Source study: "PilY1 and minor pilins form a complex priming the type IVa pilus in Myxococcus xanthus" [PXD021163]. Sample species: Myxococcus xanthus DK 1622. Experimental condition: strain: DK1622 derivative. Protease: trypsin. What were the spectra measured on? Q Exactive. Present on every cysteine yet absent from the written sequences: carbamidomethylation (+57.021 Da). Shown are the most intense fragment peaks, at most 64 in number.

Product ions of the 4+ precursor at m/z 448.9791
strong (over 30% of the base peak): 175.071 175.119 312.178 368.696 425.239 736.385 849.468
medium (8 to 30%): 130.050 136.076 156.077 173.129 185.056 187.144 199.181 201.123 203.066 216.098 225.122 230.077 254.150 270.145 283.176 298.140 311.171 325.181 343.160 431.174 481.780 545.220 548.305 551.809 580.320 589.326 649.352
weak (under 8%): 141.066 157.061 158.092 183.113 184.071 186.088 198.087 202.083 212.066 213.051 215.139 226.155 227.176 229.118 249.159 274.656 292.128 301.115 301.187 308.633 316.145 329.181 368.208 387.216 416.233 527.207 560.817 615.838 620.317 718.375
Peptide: DSIDNAGGTLISTVHHR 0.99
Elemental formula: C74H121N25O27
Precursor error: +0.5 ppm
Cleavages seen: 13 of 16
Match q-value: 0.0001
Protein's organism: Myxococcus xanthus
Observed mass: 1791.887 Da
Fragment ions:
mz,ion
158.09,y1-NH3
173.13,int(SI-CO)
175.07,a2
175.12,y1
183.11,int(SI-H2O)
185.06,b2-H2O
186.09,int(NA)
187.14,int(TL-CO)
198.09,int(GGT-H2O)
199.18,int(LI-CO)
201.12,int(SI)
202.08,int(DN-CO)
203.07,b2
215.14,int(TL)
216.10,int(GGT)
225.12,y3++
227.18,int(LI)
229.12,int(ID)
230.08,int(DN)
274.66,y4++
298.14,b3-H2O
301.12,int(DNA)
312.18,y2
325.18,y5++
329.18,int(GGTL)
343.16,int(IDN)
368.70,y6++
416.23,y7-H2O++
425.24,y7++
431.17,b4
481.78,y8++
527.21,b5-H2O
545.22,b5
548.31,y4
551.81,y10-H2O++
560.82,y10++
580.32,y11-H2O++
589.33,y11++
615.84,y12-H2O++
649.35,y5
718.38,y6-H2O
736.39,y6
849.47,y7